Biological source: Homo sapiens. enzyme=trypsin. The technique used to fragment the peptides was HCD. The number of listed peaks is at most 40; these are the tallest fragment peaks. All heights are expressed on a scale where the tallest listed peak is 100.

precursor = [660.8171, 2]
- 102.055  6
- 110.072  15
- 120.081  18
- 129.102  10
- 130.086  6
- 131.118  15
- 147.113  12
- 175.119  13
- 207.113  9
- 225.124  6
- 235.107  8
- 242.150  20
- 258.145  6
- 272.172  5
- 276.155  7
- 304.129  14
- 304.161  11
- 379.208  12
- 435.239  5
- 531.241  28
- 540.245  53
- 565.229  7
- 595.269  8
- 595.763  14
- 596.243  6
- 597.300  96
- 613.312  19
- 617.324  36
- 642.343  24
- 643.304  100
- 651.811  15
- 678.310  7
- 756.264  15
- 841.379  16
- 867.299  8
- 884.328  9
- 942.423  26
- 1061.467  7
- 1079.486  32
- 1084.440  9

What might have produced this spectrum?
LQHTYLC[Carbamidomethyl]EEK
Certainty: 0.99

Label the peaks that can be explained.
ion	m/z
E immonium	102.055
H immonium	110.072
y(1)-H2O	129.102
y(1)-NH3	130.086
y(1)	147.113
b(2)-NH3	225.124
b(2)	242.150
y(2)-H2O	258.145
y(2)	276.155
b(3)	379.208
y(8)-H2O^2	531.241
y(8)^2	540.245
y(4)	565.229
y(9)-H2O^2	595.269
y(9)-NH3^2	595.763
prec-H2O^2	651.811
y(5)	678.310
y(6)	841.379
y(7)	942.423
y(8)-H2O	1061.467
y(8)	1079.486

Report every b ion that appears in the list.
b2 and b3.

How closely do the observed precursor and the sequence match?
The calculated m/z is 660.8163, so the error is +1.3 ppm.

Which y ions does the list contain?
y1, y2, y4, y5, y6, y7 and y8.

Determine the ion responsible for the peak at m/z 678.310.
The signal at m/z 678.310 corresponds to y(5), namely the last 5 residues (LCEEK), charge 1+.